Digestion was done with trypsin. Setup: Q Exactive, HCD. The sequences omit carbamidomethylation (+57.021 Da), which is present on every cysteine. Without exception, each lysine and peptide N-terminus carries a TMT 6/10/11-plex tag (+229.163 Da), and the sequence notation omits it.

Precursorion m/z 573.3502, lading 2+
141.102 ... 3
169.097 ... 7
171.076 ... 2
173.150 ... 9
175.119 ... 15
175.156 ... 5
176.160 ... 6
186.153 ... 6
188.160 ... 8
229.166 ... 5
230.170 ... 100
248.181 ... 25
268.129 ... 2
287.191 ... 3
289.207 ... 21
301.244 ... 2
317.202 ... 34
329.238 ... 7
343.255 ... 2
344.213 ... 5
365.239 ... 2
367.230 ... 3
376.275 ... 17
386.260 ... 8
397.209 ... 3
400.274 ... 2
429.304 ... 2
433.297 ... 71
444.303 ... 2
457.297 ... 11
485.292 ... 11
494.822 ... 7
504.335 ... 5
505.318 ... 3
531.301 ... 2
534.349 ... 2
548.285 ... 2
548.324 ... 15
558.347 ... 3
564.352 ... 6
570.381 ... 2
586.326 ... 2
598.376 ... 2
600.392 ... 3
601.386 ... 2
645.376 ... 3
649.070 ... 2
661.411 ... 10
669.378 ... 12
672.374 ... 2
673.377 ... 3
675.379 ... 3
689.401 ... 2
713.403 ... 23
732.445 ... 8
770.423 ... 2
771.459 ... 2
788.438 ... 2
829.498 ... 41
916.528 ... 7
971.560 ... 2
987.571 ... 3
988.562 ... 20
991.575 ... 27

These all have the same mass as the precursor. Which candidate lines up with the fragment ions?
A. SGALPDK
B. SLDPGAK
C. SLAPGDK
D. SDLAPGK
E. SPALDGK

Candidate E, SPALDGK.

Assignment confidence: 0.99
Assigned peaks: 141.10 is int. PA-CO; 169.10 is int. PA; 230.17 is tag ion; 289.21 is a1; 317.20 is b1; 376.28 is y1; 386.26 is a2; 397.21 is int. PALD; 433.30 is y2; 457.30 is a3; 485.29 is b3; 531.30 is y3-NH3; 548.32 is y3; 570.38 is a4; 598.38 is b4; 661.41 is y4; 713.40 is b5; 732.45 is y5; 770.42 is b6; 829.50 is y6